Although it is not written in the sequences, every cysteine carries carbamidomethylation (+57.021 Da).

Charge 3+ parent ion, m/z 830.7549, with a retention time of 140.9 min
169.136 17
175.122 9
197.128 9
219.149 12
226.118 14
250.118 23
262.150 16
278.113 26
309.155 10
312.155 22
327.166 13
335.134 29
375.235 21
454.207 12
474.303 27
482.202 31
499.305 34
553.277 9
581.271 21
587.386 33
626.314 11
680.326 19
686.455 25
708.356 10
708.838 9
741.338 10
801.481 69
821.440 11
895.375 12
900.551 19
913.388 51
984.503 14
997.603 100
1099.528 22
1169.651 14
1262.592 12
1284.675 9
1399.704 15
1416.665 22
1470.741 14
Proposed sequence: NYGFVPQTLADDGDPVDVLVISR
Confidence: confident
Modified residues: none
Theoretical neutral mass: 2489.2438 Da
Precursor error: -0.4 ppm
Share of listed intensity explained: 74%
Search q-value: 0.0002
Species: Aquifex aeolicus
Stretches of unproven order: N1-Y2, P6-L9, G13-D14
Ions assigned: 175.122: y1, 262.150: y2, 375.235: y3, 474.303: y4, 587.386: y5, 686.455: y6, 801.481: y7, 900.551: y8, 997.603: y9, 499.305: y9++, 1169.651: y11, 1284.675: y12, 1399.704: y13, 1470.741: y14, 278.113: b2, 335.134: b3, 482.202: b4, 581.271: b5, 250.118: a2, 454.207: a4, 553.277: a5, 197.128: internal VP, 226.118: internal PQ, 309.155: internal PQT-H2O, 312.155: internal DPV, 327.166: internal PQT, 626.314: internal PQTLAD

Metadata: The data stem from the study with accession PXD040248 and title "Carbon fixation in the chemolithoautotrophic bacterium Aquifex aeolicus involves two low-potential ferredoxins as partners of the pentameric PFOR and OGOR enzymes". Sample origin: Aquifex aeolicus. Conditions of this sample: strain: VF5; material: cells; medium: SME mineral medium with thiosulfate under H2/CO2; time: late exponential phase; extract: total protein extract (5% SDS), S-Trap digestion. Protease used: trypsin. Precursors were fragmented using HCD; instrument: Q Exactive.